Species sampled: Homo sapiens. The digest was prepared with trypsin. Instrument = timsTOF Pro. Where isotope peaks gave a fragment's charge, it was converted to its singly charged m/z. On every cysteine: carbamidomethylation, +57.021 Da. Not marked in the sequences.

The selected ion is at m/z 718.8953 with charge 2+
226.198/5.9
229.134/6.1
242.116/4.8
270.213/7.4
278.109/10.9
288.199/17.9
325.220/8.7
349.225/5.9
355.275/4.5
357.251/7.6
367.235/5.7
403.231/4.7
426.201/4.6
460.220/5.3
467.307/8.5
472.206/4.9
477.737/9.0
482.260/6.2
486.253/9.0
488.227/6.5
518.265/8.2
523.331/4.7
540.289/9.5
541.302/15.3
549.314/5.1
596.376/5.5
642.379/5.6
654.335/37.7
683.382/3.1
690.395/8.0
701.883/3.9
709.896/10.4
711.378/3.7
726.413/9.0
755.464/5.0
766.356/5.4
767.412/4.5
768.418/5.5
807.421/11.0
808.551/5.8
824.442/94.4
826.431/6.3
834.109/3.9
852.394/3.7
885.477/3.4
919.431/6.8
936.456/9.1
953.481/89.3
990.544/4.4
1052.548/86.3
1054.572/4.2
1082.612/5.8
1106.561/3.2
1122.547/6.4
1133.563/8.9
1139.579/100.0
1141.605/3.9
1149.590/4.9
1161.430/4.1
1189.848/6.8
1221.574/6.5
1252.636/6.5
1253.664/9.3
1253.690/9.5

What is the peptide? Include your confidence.
AIISVEGINHDIR
Match confidence: 99%

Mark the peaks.
- y(2), 288.199
- y(3), 403.231
- y(4), 540.289
- y(5), 654.335
- y(6), 767.412
- y(7), 824.442
- y(8), 953.481
- y(9), 1052.548
- y(10), 1139.579
- y(12)²⁺, 683.382
- b(11), 1149.590
- y(7)-NH3, 807.421
- y(8)-NH3, 936.456
- y(9)-NH3²⁺, 518.265
- y(10)-NH3, 1122.547
- b(4)-H2O, 367.235
- prec-H2O²⁺, 709.896

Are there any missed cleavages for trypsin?
There are none.

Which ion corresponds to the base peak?
m/z 1139.579 is due to y(10), that is, the last 10 residues (SVEGINHDIR), charge 1+.

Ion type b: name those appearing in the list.
b11.